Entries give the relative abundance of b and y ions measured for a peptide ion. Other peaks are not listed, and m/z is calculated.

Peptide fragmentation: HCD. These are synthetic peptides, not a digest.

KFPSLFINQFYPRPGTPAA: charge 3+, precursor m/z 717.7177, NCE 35
> 161.092 / 0.043 (y2)
> 258.145 / 0.419 (y3)
> 276.171 / 0.135 (b2)
> 373.223 / 0.021 (b3)
> 383.714 / 0.035 (y8^2)
> 417.250 / 0.118 (b7^2)
> 465.246 / 0.024 (y9^2)
> 474.271 / 0.030 (b8^2)
> 513.267 / 0.081 (y6)
> 538.300 / 0.057 (b9^2)
> 573.340 / 0.113 (b5)
> 669.368 / 0.050 (y7)
> 720.408 / 0.229 (b6)
> 766.421 / 1.000 (y8)
> 833.492 / 0.156 (b7)
> 846.449 / 0.024 (y15^2)
> 929.484 / 0.364 (y9)
> 938.491 / 0.046 (y17^2)
> 947.504 / 0.189 (b16^2)
> 1075.594 / 0.070 (b9)
> 1076.552 / 0.204 (y10)
> 1204.611 / 0.029 (y11)
> 1222.662 / 0.032 (b10)

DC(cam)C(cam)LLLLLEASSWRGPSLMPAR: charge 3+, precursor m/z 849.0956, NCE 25
> 175.119 / 0.083 (y1)
> 276.065 / 0.244 (b2)
> 436.096 / 0.339 (b3)
> 549.180 / 0.296 (b4)
> 585.814 / 0.050 (y10^2)
> 629.330 / 0.144 (y11^2)
> 662.264 / 0.309 (b5)
> 672.846 / 0.181 (y12^2)
> 708.364 / 0.257 (y13^2)
> 772.886 / 0.481 (y14^2)
> 775.348 / 0.267 (b6)
> 828.440 / 0.102 (y8)
> 829.428 / 0.828 (y15^2)
> 885.970 / 0.905 (y16^2)
> 888.432 / 0.173 (b7)
> 942.512 / 1.000 (y17^2)
> 999.054 / 0.790 (y18^2)
> 1001.516 / 0.096 (b8)
> 1055.596 / 0.290 (y19^2)
> 1135.611 / 0.245 (y20^2)

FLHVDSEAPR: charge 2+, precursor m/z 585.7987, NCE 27
> 175.119 / 0.005 (y1)
> 261.160 / 0.020 (b2)
> 272.172 / 0.017 (y2)
> 343.209 / 0.037 (y3)
> 398.219 / 0.211 (b3)
> 455.723 / 1.000 (y8^2)
> 472.251 / 0.010 (y4)
> 497.287 / 0.054 (b4)
> 512.265 / 0.090 (y9^2)
> 559.283 / 0.064 (y5)
> 612.314 / 0.024 (b5)
> 674.310 / 0.190 (y6)
> 699.346 / 0.005 (b6)
> 773.379 / 0.193 (y7)
> 828.389 / 0.011 (b7)
> 899.426 / 0.010 (b8)
> 910.438 / 0.081 (y8)
> 996.479 / 0.001 (b9)
> 1023.522 / 0.002 (y9)

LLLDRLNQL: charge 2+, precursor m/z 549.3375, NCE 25
> 132.102 / 0.038 (y1)
> 227.175 / 0.559 (b2)
> 260.160 / 0.077 (y2)
> 340.259 / 0.047 (b3)
> 374.203 / 0.046 (y3)
> 419.761 / 0.028 (b7^2)
> 436.253 / 0.069 (y7^2)
> 455.286 / 0.015 (b4)
> 483.790 / 0.283 (b8^2)
> 487.287 / 0.012 (y4)
> 492.795 / 0.047 (y8^2)
> 611.388 / 0.048 (b5)
> 643.389 / 0.041 (y5)
> 724.472 / 0.090 (b6)
> 758.416 / 0.226 (y6)
> 838.515 / 0.202 (b7)
> 871.500 / 1.000 (y7)
> 966.573 / 0.077 (b8)
> 984.584 / 0.120 (y8)

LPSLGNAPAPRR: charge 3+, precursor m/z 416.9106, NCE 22
> 175.119 / 0.007 (y1)
> 211.144 / 0.096 (b2)
> 214.640 / 0.002 (y3^2)
> 298.176 / 0.026 (b3)
> 298.685 / 0.008 (y5^2)
> 334.204 / 0.006 (y6^2)
> 391.225 / 0.016 (y7^2)
> 419.736 / 0.246 (y8^2)
> 428.273 / 0.007 (y3)
> 468.282 / 0.002 (b5)
> 476.278 / 0.175 (y9^2)
> 519.794 / 1.000 (y10^2)
> 537.806 / 0.001 (b11^2)
> 568.320 / 0.645 (y11^2)
> 582.325 / 0.009 (b6)
> 596.363 / 0.007 (y5)
> 653.362 / 0.003 (b7)